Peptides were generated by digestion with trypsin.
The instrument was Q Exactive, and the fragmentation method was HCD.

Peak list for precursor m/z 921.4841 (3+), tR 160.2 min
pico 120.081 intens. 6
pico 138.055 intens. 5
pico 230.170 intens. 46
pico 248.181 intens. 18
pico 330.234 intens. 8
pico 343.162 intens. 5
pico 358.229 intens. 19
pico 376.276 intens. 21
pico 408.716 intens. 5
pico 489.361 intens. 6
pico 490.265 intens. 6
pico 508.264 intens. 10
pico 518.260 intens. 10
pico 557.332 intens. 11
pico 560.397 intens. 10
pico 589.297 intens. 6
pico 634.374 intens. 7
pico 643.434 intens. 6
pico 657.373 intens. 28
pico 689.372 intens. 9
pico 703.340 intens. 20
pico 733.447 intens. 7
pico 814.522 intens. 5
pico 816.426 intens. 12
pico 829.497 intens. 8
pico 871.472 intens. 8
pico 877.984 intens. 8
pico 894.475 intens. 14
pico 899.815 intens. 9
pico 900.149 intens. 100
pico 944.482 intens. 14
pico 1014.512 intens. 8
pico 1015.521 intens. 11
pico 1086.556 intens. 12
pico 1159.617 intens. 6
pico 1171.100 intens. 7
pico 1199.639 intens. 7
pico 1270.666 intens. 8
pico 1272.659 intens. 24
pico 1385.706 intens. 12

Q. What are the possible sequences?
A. [TMT6plex]-QC[Carbamidomethyl]ANLQAAIADAEQRGEM[Oxidation]ALK[TMT6plex]
Certainty: firm

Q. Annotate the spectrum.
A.
  230.170 tag ion
  330.234 a(1)
  358.229 b(1)
  376.276 y(1)
  489.361 y(2)
  490.265 a(2)
  518.260 b(2)
  560.397 y(3)
  589.297 b(3)
  643.434 y(4)-CH4SO
  657.373 y(10)-CH4SO++
  689.372 y(10)++
  703.340 b(4)
  816.426 b(5)
  829.497 y(6)-CH4SO
  900.149 prec-CH4SO+++
  944.482 b(6)
  1015.521 b(7)
  1086.556 b(8)
  1199.639 b(9)
  1385.706 b(11)

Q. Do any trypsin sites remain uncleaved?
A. 1; cleavage was missed after R15.